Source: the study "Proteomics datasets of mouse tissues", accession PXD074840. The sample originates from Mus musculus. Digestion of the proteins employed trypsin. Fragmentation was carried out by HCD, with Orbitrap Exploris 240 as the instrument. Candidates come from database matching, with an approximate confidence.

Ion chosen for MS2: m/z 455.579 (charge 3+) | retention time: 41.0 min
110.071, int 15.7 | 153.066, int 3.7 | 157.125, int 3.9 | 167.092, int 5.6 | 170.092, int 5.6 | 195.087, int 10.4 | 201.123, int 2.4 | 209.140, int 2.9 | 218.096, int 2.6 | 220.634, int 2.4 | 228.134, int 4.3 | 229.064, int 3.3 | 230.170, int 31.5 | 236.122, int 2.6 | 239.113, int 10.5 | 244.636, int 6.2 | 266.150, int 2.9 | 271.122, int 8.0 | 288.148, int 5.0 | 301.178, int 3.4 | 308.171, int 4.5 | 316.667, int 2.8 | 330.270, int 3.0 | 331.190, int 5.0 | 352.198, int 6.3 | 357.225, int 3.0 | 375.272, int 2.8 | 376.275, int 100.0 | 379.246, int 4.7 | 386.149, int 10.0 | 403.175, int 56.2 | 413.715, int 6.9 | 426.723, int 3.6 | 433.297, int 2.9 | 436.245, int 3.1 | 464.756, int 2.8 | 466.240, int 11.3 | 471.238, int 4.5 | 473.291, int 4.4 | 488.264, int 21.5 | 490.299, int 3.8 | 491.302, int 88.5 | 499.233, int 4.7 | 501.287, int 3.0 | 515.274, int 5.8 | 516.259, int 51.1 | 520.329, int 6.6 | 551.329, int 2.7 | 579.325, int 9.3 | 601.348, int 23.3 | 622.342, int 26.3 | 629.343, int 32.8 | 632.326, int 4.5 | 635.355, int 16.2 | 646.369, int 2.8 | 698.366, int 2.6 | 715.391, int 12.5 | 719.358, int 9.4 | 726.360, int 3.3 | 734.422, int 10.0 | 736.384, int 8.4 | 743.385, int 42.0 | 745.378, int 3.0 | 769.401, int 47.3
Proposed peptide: MRDILNMDK(tmt)
Confidence in the match: 99%
Modifications: a TMT 6/10/11-plex tag on K9
Molecular formula: C54[13C]4H102N15[15N]O17S2
Explained intensity: 67%
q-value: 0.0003
Protein: Carbamoyl-phosphate synthase [ammonia], mitochondrial (Cps1, Q8C196)
Protein's organism: Mus musculus
Neutral mass: 1363.715 Da
Residues the ladder does not order: M1-R2
Interpreted peaks:
228.134,internal LN
230.170,cleaved tag
271.122,b2-NH3
288.148,b2
376.275,y1
386.149,b3-NH3
403.175,b3
473.291,y2-H2O
488.264,a4
491.302,y2
499.233,b4-NH3
516.259,b4
601.348,a5
622.342,y3
629.343,b5
715.391,a6
719.358,y4-NH3
726.360,b6-NH3
736.384,y4
743.385,b6